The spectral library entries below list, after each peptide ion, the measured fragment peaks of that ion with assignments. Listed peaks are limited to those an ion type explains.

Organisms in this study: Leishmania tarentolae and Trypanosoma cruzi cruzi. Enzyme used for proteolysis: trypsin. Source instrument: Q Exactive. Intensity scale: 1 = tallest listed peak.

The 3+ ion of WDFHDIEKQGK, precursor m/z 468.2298
102.055|0.18 "immonium E"
110.071|0.29 "immonium H"
120.081|0.14 "immonium F"
129.102|0.96 "y1-H2O"
130.086|0.17 "y1-NH3"
159.091|1.00 "immonium W"
204.133|0.27 "y2"
314.180|0.13 "y3-H2O"
315.165|0.28 "y3-NH3"
332.192|0.15 "y3"
460.288|0.16 "y4"
462.552|0.80 "precursor-NH3(3+)"
477.754|0.40 "y8(2+)"
515.187|0.15 "internal-DFHD"
571.317|0.15 "y5-H2O"
589.328|0.29 "y5"
608.795|0.26 "y10(2+)"
702.408|0.15 "y6"
817.437|0.20 "y7"
Posterior probability: 0.99

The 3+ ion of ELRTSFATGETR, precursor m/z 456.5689
102.055|0.20 "a1"
120.081|1.00 "immonium F"
276.167|0.47 "y2"
405.208|0.24 "y3"
462.228|0.75 "y4"
563.277|0.83 "y5"
569.305|0.28 "b5-H2O"
587.317|0.28 "b5"
616.297|0.19 "y6-H2O"
634.313|0.26 "y6"
706.389|0.34 "a6"
716.370|0.34 "b6-H2O"
734.381|0.44 "b6"
805.414|0.33 "b7"
1176.551|0.17 "b11-NH3"
Posterior probability: 0.99

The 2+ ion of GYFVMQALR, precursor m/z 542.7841
86.097|0.28 "immonium L/I"
120.081|1.00 "immonium F"
136.076|0.41 "immonium Y"
175.119|0.12 "y1"
193.097|0.51 "a2"
221.093|0.23 "b2"
368.161|0.18 "b3"
618.338|0.31 "y5"
717.407|0.34 "y6"
864.475|0.23 "y7"
Posterior probability: 0.99

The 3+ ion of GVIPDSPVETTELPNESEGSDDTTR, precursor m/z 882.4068
212.103|0.25 "internal-PN"
270.180|0.13 "b3"
300.119|0.12 "internal-PDS"
326.170|0.08 "internal-IPD"
341.144|0.23 "internal-PNE"
377.215|0.14 "y3"
428.174|0.06 "internal-PNES"
492.238|0.14 "y4"
496.242|0.12 "internal-PDSPV"
607.266|0.13 "y5"
625.281|0.18 "internal-PDSPVE"
645.262|0.08 "y12-H2O(2+)"
645.760|0.10 "y12-NH3(2+)"
654.269|0.58 "y12(2+)"
694.300|0.12 "y6"
710.816|0.06 "y13(2+)"
751.319|0.46 "y7"
880.365|0.23 "y8"
967.395|0.47 "y9"
1096.441|0.16 "y10"
1188.530|0.05 "y22(2+)"
1210.483|0.18 "y11"
1225.597|0.12 "b12"
1290.516|0.10 "y12-NH3"
1307.533|1.00 "y12"
1338.679|0.06 "b13"
1420.638|0.10 "y13"
1751.749|0.05 "y16"
Posterior probability: 0.99

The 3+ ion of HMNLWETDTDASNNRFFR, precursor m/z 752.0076
159.092|0.14 "immonium W"
175.119|0.22 "y1"
241.111|0.25 "a2"
246.090|0.10 "internal-MN"
269.106|0.90 "b2"
365.138|0.37 "b3-H2O"
383.148|0.23 "b3"
414.216|0.07 "internal-NLW"
468.235|0.08 "a4"
469.252|0.06 "y3"
496.233|0.25 "b4"
506.259|0.61 "y8(2+)"
614.296|0.52 "y10(2+)"
682.311|0.09 "b5"
722.338|0.21 "y12(2+)"
746.333|0.07 "precursor-NH3(3+)"
777.852|0.07 "y13-H2O(2+)"
786.856|0.27 "y13(2+)"
811.348|0.06 "b6"
879.896|0.54 "y14(2+)"
923.449|0.09 "y7-NH3"
936.436|0.35 "y15(2+)"
984.945|0.17 "y16-NH3(2+)"
993.457|1.00 "y16(2+)"
994.479|0.19 "y8-NH3"
1011.514|0.22 "y8"
1050.467|0.08 "y17-NH3(2+)"
1058.979|0.62 "y17(2+)"
1109.524|0.07 "y9-NH3"
1210.554|0.07 "y10-NH3"
1243.498|0.08 "b10"
Posterior probability: 0.99